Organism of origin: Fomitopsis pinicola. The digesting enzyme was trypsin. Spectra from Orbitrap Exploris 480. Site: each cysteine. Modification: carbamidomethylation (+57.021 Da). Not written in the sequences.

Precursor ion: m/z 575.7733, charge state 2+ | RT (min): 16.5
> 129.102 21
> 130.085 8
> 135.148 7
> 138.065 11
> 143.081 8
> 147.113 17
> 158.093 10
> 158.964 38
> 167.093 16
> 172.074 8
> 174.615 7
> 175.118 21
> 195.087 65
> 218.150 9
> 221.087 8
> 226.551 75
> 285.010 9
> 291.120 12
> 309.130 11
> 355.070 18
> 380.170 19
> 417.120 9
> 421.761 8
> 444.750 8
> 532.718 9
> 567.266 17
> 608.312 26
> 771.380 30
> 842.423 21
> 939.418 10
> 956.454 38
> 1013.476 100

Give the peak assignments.
y1 = 175.118, y6 = 608.312, y7 = 771.380, y9 = 956.454, y10 = 1013.476, b2 = 195.087, b3 = 309.130, b4 = 380.170, y1-NH3 = 158.093, b3-H2O = 291.120, a2 = 167.093

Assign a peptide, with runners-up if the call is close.
1. HGNAYGGVYGR | 99%

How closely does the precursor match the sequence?
Referenced to the computed m/z of 575.7731, the error is +0.4 ppm.